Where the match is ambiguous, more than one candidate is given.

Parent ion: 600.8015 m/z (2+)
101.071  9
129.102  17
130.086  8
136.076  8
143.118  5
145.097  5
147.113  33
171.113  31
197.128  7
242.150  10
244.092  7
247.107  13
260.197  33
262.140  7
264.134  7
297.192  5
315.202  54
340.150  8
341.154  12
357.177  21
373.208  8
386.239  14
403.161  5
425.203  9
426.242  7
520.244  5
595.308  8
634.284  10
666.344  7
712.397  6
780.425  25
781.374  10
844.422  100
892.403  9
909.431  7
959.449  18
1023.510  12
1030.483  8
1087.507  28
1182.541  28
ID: IGADPINM(ox)PEK (99%)
Modified residues: oxidation on M8
Theoretical neutral mass: 1199.5856 Da
Precursor mass error: +2.3 ppm
Intensity explained: 56%
Cleavages seen: 8 of 10
Residues whose order the peaks leave open: P5-I6, P9-E10
Peak identities: y(1)-18 at 129.10; y(1)-17 at 130.09; a(2) at 143.12; y(1) at 147.11; b(2) at 171.11; b(3) at 242.15; internal GAD at 244.09; b(4) at 357.18; y(3) at 373.21; y(4) at 520.24; y(5) at 634.28; y(7)-64 at 780.43; y(7) at 844.42; y(8) at 959.45; y(10)-64 at 1023.51; y(9) at 1030.48; y(10) at 1087.51

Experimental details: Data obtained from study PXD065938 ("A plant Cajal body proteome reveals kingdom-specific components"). Taxonomy: Nicotiana benthamiana. Proteins were cut into peptides with trypsin. Charge deconvolution was applied to those fragments whose charge was readable.